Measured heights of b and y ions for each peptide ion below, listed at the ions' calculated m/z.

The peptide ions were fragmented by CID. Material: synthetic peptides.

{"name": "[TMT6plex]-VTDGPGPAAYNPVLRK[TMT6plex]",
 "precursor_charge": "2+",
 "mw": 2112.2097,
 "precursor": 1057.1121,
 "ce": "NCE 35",
 "peak_list": [[329.239, 3.1, "b1"], [376.276, 5.2, "y1"], [430.286, 4.1, "b2"], [532.377, 3.1, "y2"], [545.313, 79.4, "b3"], [602.335, 7.2, "b4"], [645.461, 2.1, "y3"], [679.411, 6.2, "y10^2"], [699.387, 2.1, "b5"], [707.922, 6.2, "y11^2"], [756.409, 13.4, "b6"], [784.959, 100.0, "y13^2"], [841.582, 11.3, "y5"], [842.473, 8.2, "y14^2"], [869.478, 7.2, "b15^2"], [892.996, 5.2, "y15^2"], [924.499, 4.1, "b8"], [955.625, 8.2, "y6"], [995.536, 6.2, "b9"], [1118.688, 8.2, "y7"], [1158.599, 4.1, "b10"], [1189.725, 6.2, "y8"], [1260.763, 1.0, "y9"], [1272.642, 7.2, "b11"], [1357.815, 7.2, "y10"], [1414.837, 7.2, "y11"], [1468.763, 2.1, "b13"], [1511.890, 10.3, "y12"], [1568.911, 86.6, "y13"], [1581.847, 2.1, "b14"], [1683.938, 4.1, "y14"], [1737.948, 3.1, "b15"], [1784.986, 8.2, "y15"]]}

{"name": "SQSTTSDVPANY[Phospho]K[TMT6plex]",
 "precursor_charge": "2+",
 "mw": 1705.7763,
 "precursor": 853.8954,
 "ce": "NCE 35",
 "peak_list": [[376.276, 5.0, "y1"], [404.178, 2.0, "b4"], [505.225, 2.0, "b5"], [558.270, 1.0, "y7^2"], [592.257, 3.0, "b6"], [601.786, 1.0, "y8^2"], [619.305, 5.0, "y2"], [652.310, 2.0, "y9^2"], [702.834, 2.0, "y10^2"], [707.284, 6.0, "b7"], [733.348, 6.0, "y3"], [804.385, 5.0, "y4"], [806.353, 32.0, "b8"], [810.379, 6.0, "y12^2"], [901.438, 100.0, "y5"], [903.405, 54.0, "b9"], [974.443, 1.0, "b10"], [1000.507, 10.0, "y6"], [1115.534, 3.0, "y7"], [1202.566, 3.0, "y8"], [1303.613, 2.0, "y9"]]}

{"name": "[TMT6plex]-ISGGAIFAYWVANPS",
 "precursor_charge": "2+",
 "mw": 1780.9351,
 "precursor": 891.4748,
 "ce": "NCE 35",
 "peak_list": [[317.146, 5.3, "y3"], [343.254, 5.3, "b1"], [388.183, 5.3, "y4"], [487.308, 10.5, "b3"], [615.366, 5.3, "b5"], [673.330, 52.6, "y6"], [728.450, 31.6, "b6"], [836.394, 26.3, "y7"], [875.519, 15.8, "b7"], [946.556, 26.3, "b8"], [1054.499, 10.5, "y9"], [1109.619, 100.0, "b9"], [1295.699, 26.3, "b10"], [1394.767, 26.3, "b11"], [1465.804, 26.3, "b12"], [1579.847, 68.4, "b13"]]}

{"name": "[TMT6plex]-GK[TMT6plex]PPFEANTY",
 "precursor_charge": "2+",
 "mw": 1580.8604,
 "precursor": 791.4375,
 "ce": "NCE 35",
 "peak_list": [[283.129, 1.0, "y2"], [287.192, 1.0, "b1"], [493.315, 11.0, "b5^2"], [557.837, 54.0, "b6^2"], [593.355, 27.0, "b7^2"], [644.450, 40.0, "b2"], [650.377, 100.0, "b8^2"], [700.901, 72.0, "b9^2"], [741.502, 1.0, "b3"], [841.373, 1.0, "y7"], [938.425, 40.0, "y8"], [985.624, 4.0, "b5"], [1114.666, 7.0, "b6"], [1185.703, 6.0, "b7"], [1295.683, 1.0, "y9"], [1299.746, 2.0, "b8"]]}

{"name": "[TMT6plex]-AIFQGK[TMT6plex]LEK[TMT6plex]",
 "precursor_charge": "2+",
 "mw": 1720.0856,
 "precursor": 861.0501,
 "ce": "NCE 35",
 "peak_list": [[301.207, 46.0, "b1"], [376.276, 59.0, "y1"], [414.291, 60.0, "b2"], [488.334, 6.0, "y4^2"], [505.318, 30.0, "y2"], [516.845, 19.0, "y5^2"], [552.352, 12.0, "b6^2"], [561.360, 42.0, "b3"], [580.874, 13.0, "y6^2"], [608.895, 16.0, "b7^2"], [618.402, 38.0, "y3"], [654.408, 57.0, "y7^2"], [673.416, 67.0, "b8^2"], [689.418, 62.0, "b4"], [710.950, 59.0, "y8^2"], [746.440, 22.0, "b5"], [975.660, 17.0, "y4"], [1032.682, 100.0, "y5"], [1103.698, 40.0, "b6"], [1160.740, 36.0, "y6"], [1216.782, 35.0, "b7"], [1307.809, 99.0, "y7"], [1345.824, 84.0, "b8"], [1420.893, 40.0, "y8"]]}

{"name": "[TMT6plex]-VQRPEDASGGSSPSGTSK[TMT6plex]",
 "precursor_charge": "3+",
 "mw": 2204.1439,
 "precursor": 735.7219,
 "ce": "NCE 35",
 "peak_list": [[307.203, 3.0, "b3^2"], [355.729, 2.0, "b4^2"], [376.276, 9.0, "y1"], [403.234, 20.0, "y6^2"], [420.250, 12.0, "b5^2"], [446.750, 7.0, "y7^2"], [463.308, 18.0, "y2"], [477.764, 87.0, "b6^2"], [513.282, 4.0, "b7^2"], [547.288, 3.0, "y10^2"], [556.799, 7.0, "b8^2"], [564.355, 11.0, "y3"], [585.309, 7.0, "b9^2"], [590.804, 2.0, "y11^2"], [613.398, 26.0, "b3"], [621.377, 28.0, "y4"], [626.323, 1.0, "y12^2"], [657.336, 19.0, "b11^2"], [700.852, 100.0, "b12^2"], [708.409, 20.0, "y5"], [710.451, 2.0, "b4"], [749.378, 2.0, "b13^2"], [792.894, 15.0, "b14^2"], [796.884, 9.0, "y15^2"], [805.462, 79.0, "y6"], [821.405, 8.0, "b15^2"], [839.494, 2.0, "b5"], [871.929, 8.0, "b16^2"], [892.494, 12.0, "y7"], [915.445, 3.0, "b17^2"], [954.521, 7.0, "b6"], [979.526, 3.0, "y8"], [1025.558, 18.0, "b7"], [1036.547, 3.0, "y9"], [1093.569, 3.0, "y10"], [1112.590, 4.0, "b8"], [1169.611, 2.0, "b9"], [1180.601, 2.0, "y11"], [1226.633, 3.0, "b10"], [1251.638, 27.0, "y12"], [1313.665, 5.0, "b11"], [1366.665, 2.0, "y13"], [1400.697, 11.0, "b12"]]}

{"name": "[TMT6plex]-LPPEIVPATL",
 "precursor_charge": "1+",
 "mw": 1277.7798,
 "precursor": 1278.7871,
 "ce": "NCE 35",
 "peak_list": [[401.239, 1.0, "y4"], [440.307, 1.0, "b2"], [537.360, 1.0, "b3"], [666.402, 17.0, "b4"], [779.486, 39.0, "b5"], [839.487, 1.0, "y8"], [878.555, 100.0, "b6"], [936.540, 97.0, "y9"], [975.608, 2.0, "b7"], [1046.645, 9.0, "b8"], [1147.692, 16.0, "b9"]]}

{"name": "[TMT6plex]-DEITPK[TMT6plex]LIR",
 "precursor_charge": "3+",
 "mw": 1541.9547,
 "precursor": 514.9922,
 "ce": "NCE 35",
 "peak_list": [[175.119, 16.0, "y1"], [288.203, 1.0, "y2"], [345.197, 13.0, "b1"], [401.287, 1.0, "y3"], [428.303, 9.0, "y5^2"], [474.240, 16.0, "b2"], [478.826, 9.0, "y6^2"], [535.368, 30.0, "y7^2"], [571.845, 36.0, "b6^2"], [587.324, 12.0, "b3"], [599.890, 25.0, "y8^2"], [628.387, 78.0, "b7^2"], [684.929, 100.0, "b8^2"], [688.371, 7.0, "b4"], [855.598, 3.0, "y5"], [956.645, 1.0, "y6"]]}

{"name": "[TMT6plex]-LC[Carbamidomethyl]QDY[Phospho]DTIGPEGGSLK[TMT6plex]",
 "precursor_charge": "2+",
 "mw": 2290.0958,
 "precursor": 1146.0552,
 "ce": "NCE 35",
 "peak_list": [[343.254, 3.0, "b1"], [376.276, 14.0, "y1"], [489.360, 8.0, "y2"], [503.285, 6.0, "b2"], [576.392, 5.0, "y3"], [631.344, 6.0, "b3"], [633.413, 5.0, "y4"], [690.435, 37.0, "y5"], [746.370, 43.0, "b4"], [819.477, 3.0, "y6"], [916.530, 30.0, "y7"], [973.552, 100.0, "y8"], [974.932, 32.0, "y15^2"], [989.400, 5.0, "b5"], [1086.636, 17.0, "y9"], [1104.427, 68.0, "b6"], [1187.683, 71.0, "y10"], [1205.475, 9.0, "b7"], [1302.710, 7.0, "y11"], [1318.559, 29.0, "b8"], [1375.580, 19.0, "b9"], [1545.740, 19.0, "y12"], [1601.676, 17.0, "b11"], [1658.697, 3.0, "b12"], [1660.767, 5.0, "y13"], [1715.719, 3.0, "b13"], [1915.835, 4.0, "b15"], [1948.856, 1.0, "y15"]]}

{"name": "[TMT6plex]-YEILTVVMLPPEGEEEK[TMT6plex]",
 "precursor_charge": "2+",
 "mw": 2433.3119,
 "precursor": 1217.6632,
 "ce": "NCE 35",
 "peak_list": [[522.276, 4.0, "b2"], [634.361, 1.0, "y3"], [635.360, 5.0, "b3"], [748.444, 7.0, "b4"], [820.425, 3.0, "y5"], [849.492, 8.0, "b5"], [948.560, 14.0, "b6"], [949.468, 7.0, "y6"], [1046.520, 5.0, "y7"], [1047.629, 29.0, "b7"], [1143.573, 100.0, "y8"], [1178.669, 37.0, "b8"], [1256.657, 10.0, "y9"], [1291.753, 30.0, "b9"], [1387.698, 11.0, "y10"], [1388.806, 5.0, "b10"], [1486.766, 13.0, "y11"], [1585.834, 3.0, "y12"], [1686.882, 3.0, "y13"], [1799.966, 2.0, "y14"], [1800.965, 1.0, "b14"]]}